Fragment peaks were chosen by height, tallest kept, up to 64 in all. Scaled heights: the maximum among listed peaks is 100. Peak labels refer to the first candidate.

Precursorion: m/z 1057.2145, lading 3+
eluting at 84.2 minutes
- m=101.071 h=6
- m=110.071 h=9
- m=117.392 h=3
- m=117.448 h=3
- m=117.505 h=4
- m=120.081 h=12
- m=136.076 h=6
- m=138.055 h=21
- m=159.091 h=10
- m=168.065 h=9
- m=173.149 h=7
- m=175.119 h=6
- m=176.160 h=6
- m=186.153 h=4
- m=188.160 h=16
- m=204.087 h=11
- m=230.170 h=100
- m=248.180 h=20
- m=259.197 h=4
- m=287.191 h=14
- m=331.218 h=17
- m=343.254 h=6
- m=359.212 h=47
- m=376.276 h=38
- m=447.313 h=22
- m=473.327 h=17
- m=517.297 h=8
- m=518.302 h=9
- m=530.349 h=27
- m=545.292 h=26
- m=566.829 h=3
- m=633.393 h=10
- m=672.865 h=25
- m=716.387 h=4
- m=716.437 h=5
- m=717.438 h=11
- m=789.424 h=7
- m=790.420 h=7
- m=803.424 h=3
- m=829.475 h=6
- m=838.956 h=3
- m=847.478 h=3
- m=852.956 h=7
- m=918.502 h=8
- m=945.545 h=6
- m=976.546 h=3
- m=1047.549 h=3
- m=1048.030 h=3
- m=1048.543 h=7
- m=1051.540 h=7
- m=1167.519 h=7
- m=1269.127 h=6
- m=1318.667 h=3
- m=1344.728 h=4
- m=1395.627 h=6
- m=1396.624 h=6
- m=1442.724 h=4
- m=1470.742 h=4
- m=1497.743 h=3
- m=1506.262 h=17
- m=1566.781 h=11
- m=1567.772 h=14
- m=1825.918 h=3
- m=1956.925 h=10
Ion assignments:
- 376.276: y1
- 447.313: y2
- 633.393: y3
- 918.502: y6
- 1318.667: y11
- 1825.918: y15
- 287.191: b1
- 716.387: b5
- 829.475: b6
- 976.546: b7
- 566.829: b8++
- 1344.728: b10
- 672.865: b10++
- 803.424: b12++
- 852.956: b13++
- 1269.127: b22++
- 259.197: a1
- 1051.540: prec-NH3+++
- 101.071: imm. Q
- 120.081: imm. F
- 159.091: imm. W
- 230.170: whole tag
Candidates:
#1 (tmt)-GPFGQIFRPDNFVFGQSGAGNNWAK(tmt) (50%)
#2 (tmt)-GPFGQLFRPDNFVFGQSGAGNNWAK(tmt) (50%)
I/L variants: identical fragment masses.

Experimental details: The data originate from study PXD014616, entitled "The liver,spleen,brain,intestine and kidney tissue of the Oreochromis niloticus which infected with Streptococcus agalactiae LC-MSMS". Sample source (organism): Oreochromis niloticus niloticus. Proteins were proteolysed with trypsin. The fragmentation method was HCD, and the measurements were made on Q Exactive.